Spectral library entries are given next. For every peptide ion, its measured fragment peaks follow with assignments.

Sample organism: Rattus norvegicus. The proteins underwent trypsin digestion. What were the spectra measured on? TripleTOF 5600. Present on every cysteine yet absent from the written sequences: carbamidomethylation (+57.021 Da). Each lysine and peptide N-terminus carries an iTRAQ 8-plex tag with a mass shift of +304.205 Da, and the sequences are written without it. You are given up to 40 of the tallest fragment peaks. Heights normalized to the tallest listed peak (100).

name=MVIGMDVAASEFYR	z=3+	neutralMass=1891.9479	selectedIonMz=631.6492
#m/z (Th), relative abundance [%], assignment
110.07, 25, 
136.07, 30, immonium Y
161.07, 25, 
175.12, 35, y1
187.12, 21, 
201.18, 25, 
217.09, 20, 
283.15, 20, 
304.10, 34, 
305.21, 30, cleaved tag
311.15, 15, 
321.16, 34, y2-NH3
388.14, 15, 
408.25, 20, a1
435.26, 20, 
436.24, 49, 
436.25, 58, b1
436.27, 49, 
451.32, 30, 
468.23, 16, 
485.25, 30, y3
507.35, 17, 
535.31, 78, 
535.33, 25, 
594.14, 20, 
597.92, 20, 
598.27, 20, 
614.30, 25, y4
620.41, 16, a3
648.38, 20, 
648.42, 36, b3
701.32, 59, y5
705.42, 35, b4
705.45, 30, 
772.35, 40, y6
772.38, 31, 
843.40, 100, y7
951.48, 49, b6
951.53, 20, 
1186.59, 25, 
Assignment confidence: secure, 99%